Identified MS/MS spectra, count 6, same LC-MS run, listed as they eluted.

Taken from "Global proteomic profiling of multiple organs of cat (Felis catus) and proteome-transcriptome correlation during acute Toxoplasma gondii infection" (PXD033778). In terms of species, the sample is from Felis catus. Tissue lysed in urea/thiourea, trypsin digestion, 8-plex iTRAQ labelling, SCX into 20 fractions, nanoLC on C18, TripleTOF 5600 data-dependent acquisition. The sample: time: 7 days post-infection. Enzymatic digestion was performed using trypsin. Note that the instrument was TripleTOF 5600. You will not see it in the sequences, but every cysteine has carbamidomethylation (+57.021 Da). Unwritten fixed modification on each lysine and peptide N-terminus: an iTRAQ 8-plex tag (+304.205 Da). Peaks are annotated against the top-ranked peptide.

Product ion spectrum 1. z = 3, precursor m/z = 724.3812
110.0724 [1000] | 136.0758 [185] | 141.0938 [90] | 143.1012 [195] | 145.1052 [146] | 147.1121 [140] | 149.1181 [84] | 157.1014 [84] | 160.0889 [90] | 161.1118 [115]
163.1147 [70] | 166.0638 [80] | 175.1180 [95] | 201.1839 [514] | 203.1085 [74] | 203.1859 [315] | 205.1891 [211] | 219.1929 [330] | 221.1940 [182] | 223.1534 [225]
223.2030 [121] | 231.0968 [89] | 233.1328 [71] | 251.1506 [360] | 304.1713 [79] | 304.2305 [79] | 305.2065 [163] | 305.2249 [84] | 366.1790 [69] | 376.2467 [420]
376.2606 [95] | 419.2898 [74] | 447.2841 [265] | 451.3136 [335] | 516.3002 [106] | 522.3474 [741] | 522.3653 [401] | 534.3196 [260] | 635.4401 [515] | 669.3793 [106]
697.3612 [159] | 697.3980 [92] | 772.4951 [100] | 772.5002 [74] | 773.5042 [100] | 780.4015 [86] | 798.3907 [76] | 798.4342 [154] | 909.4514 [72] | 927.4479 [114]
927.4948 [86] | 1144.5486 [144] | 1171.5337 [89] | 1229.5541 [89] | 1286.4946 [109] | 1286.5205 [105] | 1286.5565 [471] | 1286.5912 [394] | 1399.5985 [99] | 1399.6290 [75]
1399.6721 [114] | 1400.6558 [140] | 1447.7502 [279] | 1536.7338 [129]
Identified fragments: 451.3136 (y1+); 522.3474 (y2+); 635.4401 (y3+); 772.5002 (y4+); 376.2467 (b1+); 447.2841 (b2+); 534.3196 (b3+); 798.4342 (b5+); 1171.5337 (b8+); 1286.5565 (b9+); 1399.6721 (b10+); 1536.7338 (b11+); 516.3002 (b3-H2O+); 909.4514 (b6-H2O+); 419.2898 (a2+); 223.1534 (internal IH-CO); 231.0968 (internal TE); 251.1506 (internal IH); 366.1790 (internal DIH); 110.0724 (imm. H); 136.0758 (imm. Y)
First choice: AASYTEEDDIHIAK
Confidence in the match: confident
Precursor mass error: -6.9 ppm
Explained intensity: 48%

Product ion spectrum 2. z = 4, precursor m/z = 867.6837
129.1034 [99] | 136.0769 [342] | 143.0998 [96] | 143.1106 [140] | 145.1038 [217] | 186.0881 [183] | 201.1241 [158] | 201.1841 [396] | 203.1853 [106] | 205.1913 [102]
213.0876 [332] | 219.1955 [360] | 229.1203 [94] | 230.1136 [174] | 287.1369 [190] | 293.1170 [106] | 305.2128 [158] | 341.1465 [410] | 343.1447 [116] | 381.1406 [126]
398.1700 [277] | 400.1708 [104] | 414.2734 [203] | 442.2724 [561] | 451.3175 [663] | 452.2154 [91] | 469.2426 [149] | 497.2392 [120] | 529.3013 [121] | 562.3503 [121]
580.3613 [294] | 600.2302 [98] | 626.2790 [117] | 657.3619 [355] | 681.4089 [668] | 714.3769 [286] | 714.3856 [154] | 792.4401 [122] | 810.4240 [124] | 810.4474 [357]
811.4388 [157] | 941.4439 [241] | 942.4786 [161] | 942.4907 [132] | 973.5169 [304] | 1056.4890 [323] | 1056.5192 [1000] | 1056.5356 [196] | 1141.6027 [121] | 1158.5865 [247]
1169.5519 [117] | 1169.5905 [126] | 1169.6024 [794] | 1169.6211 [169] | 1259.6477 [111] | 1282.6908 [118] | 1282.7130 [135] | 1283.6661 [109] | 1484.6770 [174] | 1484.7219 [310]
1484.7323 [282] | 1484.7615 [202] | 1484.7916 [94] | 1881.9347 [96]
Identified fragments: 451.3175 (y1+); 580.3613 (y2+); 681.4089 (y3+); 810.4474 (y4+); 973.5169 (y5+); 1158.5865 (y7+); 1259.6477 (y8+); 442.2724 (b1+); 529.3013 (b2+); 657.3619 (b3+); 714.3856 (b4+); 811.4388 (b5+); 942.4786 (b6+); 1056.5192 (b7+); 1169.6024 (b8+); 1282.6908 (b9+); 1484.7615 (b11+); 562.3503 (y2-H2O+); 792.4401 (y4-H2O+); 414.2734 (a1+); 1141.6027 (a8+); 186.0881 (internal QG); 201.1241 (internal LS); 213.0876 (internal DP); 229.1203 (internal VE); 287.1369 (internal TGQ); 341.1465 (internal PDQ); 343.1447 (internal PMN); 398.1700 (internal PDQG); 497.2392 (internal PDQGV); 626.2790 (internal PDQGVE); 136.0769 (imm. Y); 305.2128 (intact tag)
First choice: HSQGPMNLLSDPDQGVEVTGQYETEK
Confidence in the match: confident
Precursor mass error: -2.3 ppm
Explained intensity: 64%

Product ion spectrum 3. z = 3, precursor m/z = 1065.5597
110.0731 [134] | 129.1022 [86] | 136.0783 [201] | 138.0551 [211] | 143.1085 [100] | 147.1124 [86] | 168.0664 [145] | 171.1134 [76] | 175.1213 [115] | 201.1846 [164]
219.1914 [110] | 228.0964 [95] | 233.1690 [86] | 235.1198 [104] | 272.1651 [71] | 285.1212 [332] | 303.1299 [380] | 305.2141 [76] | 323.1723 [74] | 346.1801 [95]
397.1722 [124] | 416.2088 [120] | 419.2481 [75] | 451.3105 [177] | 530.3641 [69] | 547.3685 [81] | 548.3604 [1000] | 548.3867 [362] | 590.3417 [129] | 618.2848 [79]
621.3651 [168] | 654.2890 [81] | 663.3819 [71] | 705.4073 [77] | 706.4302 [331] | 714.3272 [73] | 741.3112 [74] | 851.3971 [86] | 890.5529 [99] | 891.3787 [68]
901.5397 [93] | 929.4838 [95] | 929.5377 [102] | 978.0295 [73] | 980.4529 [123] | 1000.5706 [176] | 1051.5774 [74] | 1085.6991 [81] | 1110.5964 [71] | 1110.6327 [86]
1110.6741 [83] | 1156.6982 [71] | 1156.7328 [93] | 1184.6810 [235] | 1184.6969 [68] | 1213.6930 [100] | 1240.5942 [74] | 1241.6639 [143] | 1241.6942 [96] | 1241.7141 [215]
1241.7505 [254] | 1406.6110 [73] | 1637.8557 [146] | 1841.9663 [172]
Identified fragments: 451.3105 (y1+); 548.3604 (y2+); 929.5377 (b5+); 1000.5706 (b6+); 1184.6969 (b8+); 1241.7141 (b9+); 621.3651 (b9++); 1637.8557 (b13+); 1841.9663 (b15+); 978.0295 (b16++); 1051.5774 (b17++); 901.5397 (a5+); 1156.6982 (a8+); 323.1723 (internal AGPP); 397.1722 (internal PPSD); 305.2141 (intact tag)
First choice: ERIPEALAGPPSDFGLFLSDDDPK
Confidence in the match: probable
Precursor mass error: -5.8 ppm
Explained intensity: 32%

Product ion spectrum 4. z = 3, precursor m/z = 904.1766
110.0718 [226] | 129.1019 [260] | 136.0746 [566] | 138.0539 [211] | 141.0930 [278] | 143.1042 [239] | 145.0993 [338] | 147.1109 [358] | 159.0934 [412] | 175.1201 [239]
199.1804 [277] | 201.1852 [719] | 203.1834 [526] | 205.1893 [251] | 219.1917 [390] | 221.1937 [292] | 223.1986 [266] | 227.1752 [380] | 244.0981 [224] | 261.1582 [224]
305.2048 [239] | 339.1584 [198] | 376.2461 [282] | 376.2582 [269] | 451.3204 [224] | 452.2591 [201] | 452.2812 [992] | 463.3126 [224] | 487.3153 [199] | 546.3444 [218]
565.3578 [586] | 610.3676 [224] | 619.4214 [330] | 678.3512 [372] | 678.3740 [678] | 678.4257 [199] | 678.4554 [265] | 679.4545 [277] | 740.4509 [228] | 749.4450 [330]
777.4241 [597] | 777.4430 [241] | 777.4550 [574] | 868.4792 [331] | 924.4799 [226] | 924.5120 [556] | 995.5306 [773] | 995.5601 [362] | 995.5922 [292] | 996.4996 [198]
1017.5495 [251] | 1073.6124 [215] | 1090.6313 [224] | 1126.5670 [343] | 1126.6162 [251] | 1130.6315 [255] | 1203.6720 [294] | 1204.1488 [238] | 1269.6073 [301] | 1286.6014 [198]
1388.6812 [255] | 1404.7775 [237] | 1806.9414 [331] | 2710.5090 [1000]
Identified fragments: 451.3204 (y1+); 1090.6313 (y7+); 1404.7775 (y10+); 1806.9414 (y14+); 452.2812 (b1+); 565.3578 (b2+); 678.4554 (b3+); 1130.6315 (b18++); 1073.6124 (y7-NH3+)
First choice: FLILITDGEAQDSVREPAK
Confidence in the match: probable
Precursor mass error: -3.1 ppm
Explained intensity: 15%

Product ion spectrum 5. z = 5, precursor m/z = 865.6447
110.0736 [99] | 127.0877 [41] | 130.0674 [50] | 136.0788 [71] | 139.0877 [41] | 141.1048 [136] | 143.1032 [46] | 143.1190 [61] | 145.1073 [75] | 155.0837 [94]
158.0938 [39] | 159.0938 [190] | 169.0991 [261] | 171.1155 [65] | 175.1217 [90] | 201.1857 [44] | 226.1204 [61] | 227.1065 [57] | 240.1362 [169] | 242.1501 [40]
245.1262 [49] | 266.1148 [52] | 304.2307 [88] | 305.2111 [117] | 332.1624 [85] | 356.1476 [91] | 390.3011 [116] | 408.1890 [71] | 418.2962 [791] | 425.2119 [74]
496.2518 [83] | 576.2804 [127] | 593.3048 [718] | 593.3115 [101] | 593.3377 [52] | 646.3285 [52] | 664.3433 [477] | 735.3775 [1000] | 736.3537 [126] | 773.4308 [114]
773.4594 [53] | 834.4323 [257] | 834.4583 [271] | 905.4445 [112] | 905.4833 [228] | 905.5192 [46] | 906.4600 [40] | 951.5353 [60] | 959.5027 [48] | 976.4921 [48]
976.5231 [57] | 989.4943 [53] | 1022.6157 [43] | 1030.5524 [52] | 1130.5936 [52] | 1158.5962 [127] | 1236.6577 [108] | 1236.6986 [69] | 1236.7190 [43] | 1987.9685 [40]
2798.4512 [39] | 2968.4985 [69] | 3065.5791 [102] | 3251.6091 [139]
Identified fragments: 175.1217 (y1+); 425.2119 (y3+); 496.2518 (y4+); 593.3048 (y5+); 664.3433 (y6+); 735.3775 (y7+); 834.4583 (y8+); 905.4833 (y9+); 976.5231 (y10+); 1130.5936 (y12+); 418.2962 (b1+); 773.4308 (b4+); 959.5027 (b5+); 1030.5524 (b6+); 1158.5962 (b7+); 2798.4512 (b21+); 989.4943 (b23+++); 3065.5791 (b24+); 3251.6091 (b26+); 158.0938 (y1-NH3+); 245.1262 (y2-NH3+); 408.1890 (y3-NH3+); 576.2804 (y5-NH3+); 646.3285 (y6-H2O+); 834.4323 (b11-H2O++); 906.4600 (b13-H2O++); 390.3011 (a1+); 226.1204 (internal GPA); 240.1362 (internal PAA); 242.1501 (internal AAV); 332.1624 (internal PAY); 356.1476 (internal PEE); 110.0736 (imm. H); 159.0938 (imm. W); 305.2111 (intact tag)
First choice: LPEEWAQWFGHSGWPGYVRPLPAVEGPAAVAAPAYSR
Confidence in the match: confident
Precursor mass error: -2.1 ppm
Explained intensity: 74%

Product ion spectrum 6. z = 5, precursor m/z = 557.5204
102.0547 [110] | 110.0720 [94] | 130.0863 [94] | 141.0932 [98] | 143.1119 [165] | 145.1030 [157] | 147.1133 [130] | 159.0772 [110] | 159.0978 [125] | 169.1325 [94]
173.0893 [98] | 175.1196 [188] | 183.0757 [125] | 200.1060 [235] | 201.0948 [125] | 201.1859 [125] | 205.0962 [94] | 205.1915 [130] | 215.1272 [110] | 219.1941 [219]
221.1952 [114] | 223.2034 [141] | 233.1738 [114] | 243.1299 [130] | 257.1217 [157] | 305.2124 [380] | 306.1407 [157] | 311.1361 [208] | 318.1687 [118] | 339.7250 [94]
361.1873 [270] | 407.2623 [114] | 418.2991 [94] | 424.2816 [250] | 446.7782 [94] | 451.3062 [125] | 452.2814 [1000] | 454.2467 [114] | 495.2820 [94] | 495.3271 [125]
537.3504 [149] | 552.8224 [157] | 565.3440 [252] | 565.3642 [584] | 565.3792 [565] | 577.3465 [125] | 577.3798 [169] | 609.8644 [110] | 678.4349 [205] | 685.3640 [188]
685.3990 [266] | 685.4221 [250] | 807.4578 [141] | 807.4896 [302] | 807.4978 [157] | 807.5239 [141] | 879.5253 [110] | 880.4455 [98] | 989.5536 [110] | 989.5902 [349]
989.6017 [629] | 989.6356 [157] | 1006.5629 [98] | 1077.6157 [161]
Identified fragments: 175.1196 (y1+); 361.1873 (y3+); 446.7782 (y5++); 989.6017 (y6+); 552.8224 (y7++); 452.2814 (b1+); 565.3642 (b2+); 807.4896 (b4+); 1077.6157 (b7+); 989.5536 (b6-NH3+); 424.2816 (a1+); 102.0547 (imm. E); 305.2124 (intact tag)
First choice: FLLEAQAATGFLLDPVKGER
Confidence in the match: probable
Precursor mass error: -6.7 ppm
Explained intensity: 35%